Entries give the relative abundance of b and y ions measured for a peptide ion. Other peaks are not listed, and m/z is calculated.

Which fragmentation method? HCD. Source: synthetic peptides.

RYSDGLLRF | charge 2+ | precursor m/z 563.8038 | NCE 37
970.499	36.9 y8
807.436	30.7 y7
805.420	39.9 b7
720.404	6.3 y6
692.336	84.5 b6
605.377	93.1 y5
579.252	40.0 b5
522.231	100.0 b4
481.264	29.4 b8^2+
435.271	2.1 y3
407.204	5.7 b3
322.187	8.5 y2
320.172	4.9 b2
166.086	16.5 y1

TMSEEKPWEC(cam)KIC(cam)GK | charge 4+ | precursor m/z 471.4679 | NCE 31
1177.549	18.8 y9
1080.496	6.3 y8
894.417	11.0 y7
825.884	18.5 y13^2+
782.368	11.1 y12^2+
765.375	18.1 y6
717.847	34.4 y11^2+
653.326	23.5 y10^2+
605.344	12.1 y5
594.605	5.2 y14^3+
589.278	98.8 y9^2+
550.925	100.0 y13^3+
540.752	9.5 y8^2+
478.900	4.3 y11^3+
477.249	24.4 y4
447.712	2.9 y7^2+
393.188	6.5 y9^3+
383.191	31.9 y6^2+
364.165	26.3 y3
303.176	6.3 y5^2+
233.095	19.1 b2
204.134	12.7 y2
147.113	26.8 y1

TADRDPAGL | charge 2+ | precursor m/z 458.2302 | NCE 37
814.405	19.3 y8
784.358	30.8 b8
743.368	40.5 y7
727.337	29.7 b7
656.300	21.7 b6
628.341	13.3 y6
559.247	100.0 b5
472.240	1.4 y5
444.220	18.7 b4
392.683	0.5 b8^2+
364.172	0.6 b7^2+
357.213	9.5 y4
328.654	4.6 b6^2+
288.119	3.1 b3
280.127	25.2 b5^2+
260.160	1.9 y3
189.123	59.5 y2
173.092	18.7 b2
132.102	78.5 y1

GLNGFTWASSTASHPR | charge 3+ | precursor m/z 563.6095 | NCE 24
913.449	13.0 y9
842.411	15.4 y8
759.858	100.0 y14^2+
755.379	7.4 y7
702.836	57.1 y13^2+
674.326	19.3 y12^2+
668.347	4.3 y6
600.791	57.1 y11^2+
567.300	6.5 y5
550.268	22.0 y10^2+
496.263	7.9 y4
457.228	9.0 y9^2+
421.709	9.2 y8^2+
378.193	5.8 y7^2+
342.177	5.6 b4
285.156	3.9 b3
272.172	10.3 y2
175.119	8.0 y1
171.113	27.2 b2

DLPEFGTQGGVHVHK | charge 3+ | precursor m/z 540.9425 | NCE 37
1295.649	4.4 y12
1166.607	34.1 y11
1019.538	48.2 y10
962.517	16.7 y9
861.469	18.8 y8
733.410	98.2 y7
696.855	24.9 y13^2+
676.389	27.5 y6
648.328	18.6 y12^2+
619.367	8.7 y5
583.807	49.8 y11^2+
520.299	49.1 y4
510.273	34.5 y10^2+
481.762	19.2 y9^2+
431.238	6.8 y8^2+
383.240	29.9 y3
367.209	6.8 y7^2+
338.698	3.5 y6^2+
284.172	100.0 y2
260.653	5.9 y4^2+
229.118	36.2 b2
147.113	43.9 y1

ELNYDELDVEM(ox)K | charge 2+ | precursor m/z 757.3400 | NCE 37
1271.546	3.2 y10
1157.503	4.7 y9
994.440	21.0 y8
879.413	14.4 y7
764.310	2.2 b6
637.286	38.2 y5
635.267	3.4 b5
522.259	33.2 y4
520.240	3.3 b4
423.191	42.2 y3
357.177	26.3 b3
294.148	100.0 y2
243.134	46.0 b2
147.113	25.1 y1

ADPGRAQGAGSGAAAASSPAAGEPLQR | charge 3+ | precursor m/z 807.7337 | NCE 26
1483.688	8.5 b18
1396.656	4.2 b17
1309.624	5.9 b16
1254.644	7.7 y13
1238.587	5.2 b15
1183.607	10.8 y12
1167.550	5.9 b14
1112.569	28.5 y11
1096.513	6.6 b13
1025.537	18.9 y10
968.454	2.4 b11
954.943	1.9 b23^2+
938.505	100.0 y9
881.422	2.3 b10
861.911	3.5 b21^2+
841.453	9.9 y8
826.393	3.6 b20^2+
824.401	3.8 b9
799.400	1.7 y18^2+
770.416	15.2 y7
742.348	6.9 b18^2+
699.378	22.5 y6
698.832	9.0 b17^2+
696.342	3.7 b7
655.316	24.1 b16^2+
642.357	3.9 y5
627.826	1.3 y13^2+
619.797	36.4 b15^2+
584.279	40.4 b14^2+
548.760	20.7 b13^2+
513.314	22.7 y4
513.272	4.4 y10^2+
513.242	4.5 b12^2+
484.731	2.0 b11^2+
469.756	29.1 y9^2+
303.178	1.6 y2
175.119	3.1 y1

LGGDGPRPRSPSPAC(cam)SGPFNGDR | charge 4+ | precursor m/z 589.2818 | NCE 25
1009.416	3.6 y9
947.455	4.2 b19^2+
851.392	2.4 y16^2+
849.385	27.1 y8
825.394	95.1 b17^2+
796.884	18.6 b16^2+
762.353	31.1 y7
753.368	36.1 b15^2+
747.679	37.1 y22^3+
728.672	6.5 y21^3+
705.331	68.8 y6
673.352	100.0 b14^2+
671.322	6.2 y19^3+
608.279	34.4 y5
582.950	1.5 b18^3+
550.599	2.3 b17^3+
505.211	4.4 y9^2+
502.581	6.6 b15^3+
497.265	1.4 b10^2+
461.210	44.7 y4
449.237	20.3 b14^3+
425.558	1.9 b13^3+
425.196	9.1 y8^2+
393.207	1.9 b12^3+
381.680	18.9 y7^2+
353.169	84.6 y6^2+
347.167	19.4 y3
343.161	2.4 b4
304.643	1.0 y5^2+
290.146	1.4 y2
231.109	1.5 y4^2+
228.134	1.3 b3
175.119	6.7 y1
171.113	16.4 b2

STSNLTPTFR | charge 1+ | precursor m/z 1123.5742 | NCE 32
621.336	14.2 y5
520.288	71.7 y4
390.162	20.8 b4
322.187	19.6 y2
175.119	100.0 y1

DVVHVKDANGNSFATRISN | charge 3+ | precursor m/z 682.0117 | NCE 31
1494.729	1.4 y14
1366.635	1.4 y13
1251.608	0.9 y12
1236.597	1.5 b12
1180.571	1.0 y11
1149.565	2.7 b11
1066.528	6.7 y10
1035.522	4.1 b10
1009.506	6.7 y9
978.500	4.0 b9
956.487	2.8 b18^2+
915.466	6.8 y17^2+
912.971	2.1 b17^2+
895.463	36.1 y8
865.932	16.1 y16^2+
864.457	6.5 b8
856.429	3.3 b16^2+
808.431	49.8 y7
797.403	10.3 y15^2+
793.420	4.4 b7
747.868	9.2 y14^2+
727.855	1.1 b14^2+
692.336	3.3 b13^2+
683.821	4.9 y13^2+
661.363	100.0 y6
626.307	3.2 y12^2+
618.802	10.8 b12^2+
590.326	46.9 y5
575.286	12.3 b11^2+
550.298	23.4 b5
533.767	0.5 y10^2+
518.265	7.4 b10^2+
505.257	0.8 y9^2+
489.754	4.1 b9^2+
489.278	9.9 y4
451.230	30.2 b4
448.235	2.2 y8^2+
432.732	3.0 b8^2+
404.719	4.3 y7^2+
397.214	1.3 b7^2+
333.177	2.1 y3
331.185	1.3 y6^2+
314.171	6.0 b3
226.119	0.9 b4^2+
220.093	14.4 y2
215.103	41.2 b2
133.061	19.5 y1

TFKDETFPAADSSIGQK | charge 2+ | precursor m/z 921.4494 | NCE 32
1593.776	2.4 y15
1567.728	0.7 b15
1510.706	0.8 b14
1465.681	14.6 y14
1397.622	0.7 b13
1350.654	8.1 y13
1310.590	0.7 b12
1223.558	1.8 b11
1221.611	15.9 y12
1120.563	23.2 y11
1108.531	1.1 b10
1037.494	1.5 b9
973.495	100.0 y10
966.457	0.6 b8
876.442	7.1 y9
870.926	2.1 y16^2+
869.404	13.7 b7
805.405	10.7 y8
797.391	15.7 y15^2+
734.368	11.0 y7
722.336	7.6 b6
621.288	24.3 b5
619.341	22.4 y6
612.283	0.5 b11^2+
532.309	8.4 y5
492.245	16.0 b4
487.251	0.8 y10^2+
445.277	10.0 y4
377.218	3.5 b3
332.193	19.9 y3
275.171	3.3 y2
249.123	6.2 b2
147.113	5.5 y1